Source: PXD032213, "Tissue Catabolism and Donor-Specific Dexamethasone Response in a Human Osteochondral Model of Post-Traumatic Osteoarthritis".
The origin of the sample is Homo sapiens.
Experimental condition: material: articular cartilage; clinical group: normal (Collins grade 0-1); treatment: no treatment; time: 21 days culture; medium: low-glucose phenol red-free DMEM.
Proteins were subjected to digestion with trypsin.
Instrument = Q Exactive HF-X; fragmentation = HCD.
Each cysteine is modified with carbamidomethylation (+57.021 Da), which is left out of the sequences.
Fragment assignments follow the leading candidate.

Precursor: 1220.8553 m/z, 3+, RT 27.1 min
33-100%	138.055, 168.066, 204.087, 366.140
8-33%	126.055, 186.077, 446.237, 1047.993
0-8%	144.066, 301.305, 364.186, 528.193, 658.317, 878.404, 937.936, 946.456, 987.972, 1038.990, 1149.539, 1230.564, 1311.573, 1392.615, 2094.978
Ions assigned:
y4 446.237
y6 658.317
y8 878.404
b3 364.186
ox HexNAc fragment 138.055
ox HexNAc fragment 144.066
ox HexNAc-2H2O 168.066
ox HexNAc-H2O 186.077
ox HexNAc 204.087
ox HexHexNAc 366.140
ox Hex2HexNAc 528.193
Y0(2+) 946.456
Y1(2+) 1047.993
Y2(2+) 1149.539
Y3(2+) 1230.564
Y4(2+) 1311.573
Y5(2+) 1392.615
Y1 2094.978
Sequence: TVYVHANQTGYPDPSSR carrying about 1769 Da of N-glycan of unsettled composition
P(correct): 0.90
Observed mass: 3659.544 Da